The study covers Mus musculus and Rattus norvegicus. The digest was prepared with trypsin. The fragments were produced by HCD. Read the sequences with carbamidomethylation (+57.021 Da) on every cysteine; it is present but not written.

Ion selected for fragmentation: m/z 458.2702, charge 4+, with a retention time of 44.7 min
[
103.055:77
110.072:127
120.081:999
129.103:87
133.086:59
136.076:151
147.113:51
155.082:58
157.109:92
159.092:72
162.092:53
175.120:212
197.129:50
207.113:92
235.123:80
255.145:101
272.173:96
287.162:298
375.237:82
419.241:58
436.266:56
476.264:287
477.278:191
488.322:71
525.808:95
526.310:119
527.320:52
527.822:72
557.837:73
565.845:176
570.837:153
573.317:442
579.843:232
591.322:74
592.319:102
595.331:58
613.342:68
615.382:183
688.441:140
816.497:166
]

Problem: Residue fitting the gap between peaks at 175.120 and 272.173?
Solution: Between the peaks lies a gap of 97.053, matching proline (P), for which the residue mass is 97.053.

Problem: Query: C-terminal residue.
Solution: R, that is, arginine.

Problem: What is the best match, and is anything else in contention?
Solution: RPPPLRPGVTSVPGFPR (99%)

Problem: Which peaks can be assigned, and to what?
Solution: {"F immonium": 120.08, "int. PG": 155.08, "y(1)-H2O+": 157.11, "y(1)+": 175.12, "int. VP": 197.13, "y(2)-NH3+": 255.15, "y(2)+": 272.17, "y(5)++": 287.16, "y(3)+": 419.24, "b(8)++": 436.27, "y(4)+": 476.26, "y(15)+++": 526.31, "b(10)-H2O++": 527.32, "b(11)-H2O++": 570.84, "y(5)+": 573.32, "b(11)++": 579.84}
Apparently also in the isolation window: FSSPHQSLLSIR [z=3] - y(3)+ 375.24, y(4)+ 488.32, y(6)+ 688.44, y(7)+ 816.50